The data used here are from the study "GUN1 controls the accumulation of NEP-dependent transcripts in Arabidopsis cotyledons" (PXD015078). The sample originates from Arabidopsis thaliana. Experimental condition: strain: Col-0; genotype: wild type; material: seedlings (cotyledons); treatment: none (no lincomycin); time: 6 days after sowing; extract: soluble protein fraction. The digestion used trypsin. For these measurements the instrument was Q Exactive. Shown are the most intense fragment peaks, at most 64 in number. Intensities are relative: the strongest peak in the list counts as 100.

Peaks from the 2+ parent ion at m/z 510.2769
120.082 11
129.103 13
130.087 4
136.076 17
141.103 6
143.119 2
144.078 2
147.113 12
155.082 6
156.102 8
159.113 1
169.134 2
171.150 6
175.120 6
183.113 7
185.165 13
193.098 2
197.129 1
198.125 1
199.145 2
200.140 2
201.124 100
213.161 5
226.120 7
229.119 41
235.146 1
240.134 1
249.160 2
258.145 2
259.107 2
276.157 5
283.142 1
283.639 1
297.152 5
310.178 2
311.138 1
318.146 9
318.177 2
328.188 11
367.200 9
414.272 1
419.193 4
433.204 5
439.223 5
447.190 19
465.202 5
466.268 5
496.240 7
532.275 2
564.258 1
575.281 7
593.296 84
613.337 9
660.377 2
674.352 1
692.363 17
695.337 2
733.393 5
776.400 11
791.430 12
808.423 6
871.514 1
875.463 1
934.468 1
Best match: DIVVPGYEK
Match probability: 0.99
Mods: none
Molecular formula: C47H74N10O15
Error: +5.6 ppm
Backbone bonds with an ion: 7 of 8
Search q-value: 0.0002
Identified fragments:
129.103: y1-18
130.087: y1-17
136.076: imm Y
147.113: y1
155.082: internal PG
169.134: internal VP-28
171.150: internal VV-28
185.165: internal IV-28
197.129: internal VP
199.145: internal VV
201.124: a2
213.161: internal IV
229.119: b2
258.145: y2-18
276.157: y2
297.152: y5(2+)
310.178: b3-18
318.146: internal PGY
328.188: b3
439.223: y3
447.190: internal PGYE
496.240: y4
575.281: y5-18
593.296: y5
674.352: y6-18
692.363: y6
791.430: y7